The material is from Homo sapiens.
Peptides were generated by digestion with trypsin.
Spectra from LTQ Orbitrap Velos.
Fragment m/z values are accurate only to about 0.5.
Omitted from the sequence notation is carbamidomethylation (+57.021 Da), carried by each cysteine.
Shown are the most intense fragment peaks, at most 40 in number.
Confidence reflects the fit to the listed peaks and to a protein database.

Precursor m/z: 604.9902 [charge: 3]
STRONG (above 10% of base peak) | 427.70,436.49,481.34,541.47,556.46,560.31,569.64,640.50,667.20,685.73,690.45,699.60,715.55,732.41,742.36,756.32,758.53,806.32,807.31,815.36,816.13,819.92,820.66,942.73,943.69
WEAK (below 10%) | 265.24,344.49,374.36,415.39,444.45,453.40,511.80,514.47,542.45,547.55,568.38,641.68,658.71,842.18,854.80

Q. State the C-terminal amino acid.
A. Residue: arginine (R).

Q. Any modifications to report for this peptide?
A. Yes. Mods: formylation on the N-terminus.

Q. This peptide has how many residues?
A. Its length is 16 residues.

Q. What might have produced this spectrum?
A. [Formyl]-RPAQPHRPSPASSLQR, 85%; else another sequence or form, 15%

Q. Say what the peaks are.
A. {"b2-NH3": 265.24, "b7++": 436.49, "a4": 453.40, "b4": 481.34, "y12++": 667.20, "b13-H2O++": 690.45, "b13++": 699.60, "b6": 715.55, "b14++": 756.32, "y7": 758.53, "y15++": 815.36, "b15++": 819.92, "y9": 942.73, "y9 M+1": 943.69}